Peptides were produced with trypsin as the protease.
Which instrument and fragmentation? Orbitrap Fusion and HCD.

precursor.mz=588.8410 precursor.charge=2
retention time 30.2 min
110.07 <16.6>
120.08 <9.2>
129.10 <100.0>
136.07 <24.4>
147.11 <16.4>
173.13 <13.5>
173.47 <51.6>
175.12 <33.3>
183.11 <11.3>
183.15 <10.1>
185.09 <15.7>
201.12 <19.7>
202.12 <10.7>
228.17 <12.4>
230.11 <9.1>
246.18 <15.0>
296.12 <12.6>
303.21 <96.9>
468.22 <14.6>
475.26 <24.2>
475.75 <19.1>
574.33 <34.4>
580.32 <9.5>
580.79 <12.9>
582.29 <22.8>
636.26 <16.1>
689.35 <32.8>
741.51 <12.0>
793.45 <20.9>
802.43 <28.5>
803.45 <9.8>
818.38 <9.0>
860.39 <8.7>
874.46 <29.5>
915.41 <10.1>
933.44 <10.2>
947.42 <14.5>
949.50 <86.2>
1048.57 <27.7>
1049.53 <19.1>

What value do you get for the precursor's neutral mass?
Neutral mass: 1175.667 Da; formula: (m/z − 1.00728) × 2.

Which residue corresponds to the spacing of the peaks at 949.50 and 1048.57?
Gap: 99.07 | Match: valine (V) | Residue mass: 99.07

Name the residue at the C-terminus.
R, that is, arginine.

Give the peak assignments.
175.12: y1 +R, 303.21: y2 +K, 574.33: y5 +GVD, 689.35: y6 +D, 802.43: y7 +L, 949.50: y8 +F, 475.26: y8++, 1048.57: y9 +V, 228.17: b2 +KV, 874.46: b8, 580.32: prec-NH3++, 120.08: immonium F

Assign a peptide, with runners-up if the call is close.
- KVFLDGVDKR [0.99]

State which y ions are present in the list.
y1, y2, y5, y6, y7, y8 and y9.